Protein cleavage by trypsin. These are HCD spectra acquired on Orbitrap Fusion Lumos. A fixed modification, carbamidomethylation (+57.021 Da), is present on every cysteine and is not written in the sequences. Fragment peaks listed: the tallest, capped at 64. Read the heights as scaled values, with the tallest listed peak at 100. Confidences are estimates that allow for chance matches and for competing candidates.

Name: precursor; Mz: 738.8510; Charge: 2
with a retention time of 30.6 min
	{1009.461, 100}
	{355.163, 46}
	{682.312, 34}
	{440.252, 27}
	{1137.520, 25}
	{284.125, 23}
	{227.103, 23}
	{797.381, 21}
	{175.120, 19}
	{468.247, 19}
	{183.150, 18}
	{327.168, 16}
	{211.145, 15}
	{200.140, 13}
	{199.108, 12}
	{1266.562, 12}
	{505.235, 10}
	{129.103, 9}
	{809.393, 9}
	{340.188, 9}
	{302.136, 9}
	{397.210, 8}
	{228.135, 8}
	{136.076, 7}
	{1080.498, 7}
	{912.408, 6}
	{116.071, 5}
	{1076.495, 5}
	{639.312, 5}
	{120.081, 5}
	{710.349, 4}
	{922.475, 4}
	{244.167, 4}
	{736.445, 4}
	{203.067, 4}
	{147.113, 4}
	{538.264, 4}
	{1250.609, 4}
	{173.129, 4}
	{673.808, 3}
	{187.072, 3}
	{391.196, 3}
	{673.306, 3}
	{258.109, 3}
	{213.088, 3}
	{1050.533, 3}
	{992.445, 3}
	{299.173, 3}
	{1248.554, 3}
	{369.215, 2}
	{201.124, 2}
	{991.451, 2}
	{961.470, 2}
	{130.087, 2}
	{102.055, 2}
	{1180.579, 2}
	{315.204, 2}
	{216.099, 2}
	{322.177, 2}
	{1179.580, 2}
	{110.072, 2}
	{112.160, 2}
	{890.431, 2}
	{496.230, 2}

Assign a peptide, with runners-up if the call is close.
LPEGAPDSATFTDR 99%

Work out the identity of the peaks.
y1 175.120, y3 391.196, y4 538.264, y5 639.312, y6 710.349, y7 797.381, y8 912.408, y9 1009.461, y9++ 505.235, y10 1080.498, y11 1137.520, y12 1266.562, y13++ 682.312, b2 211.145, b3 340.188, b4 397.210, b5 468.247, y9-H2O 991.451, y9-NH3 992.445, y9-H2O++ 496.230, y12-H2O 1248.554, y13-H2O++ 673.306, b3-H2O 322.177, a2 183.150, a4 369.215, a5 440.252, int EG 187.072, int PE-CO 199.108, int DS 203.067, int PD 213.088, int PE 227.103, int EGA 258.109, int PEG 284.125, int PEGA 355.163, imm. E 102.055, imm. F 120.081, y13-H2O++ 13C 673.808
Likely co-fragmented peptide: NIAEQLGTQNYAR (2+), giving b2 228.135, b3 299.173, y7 809.393, y8 922.475, y9 1050.533, y10 1179.580, y11 1250.609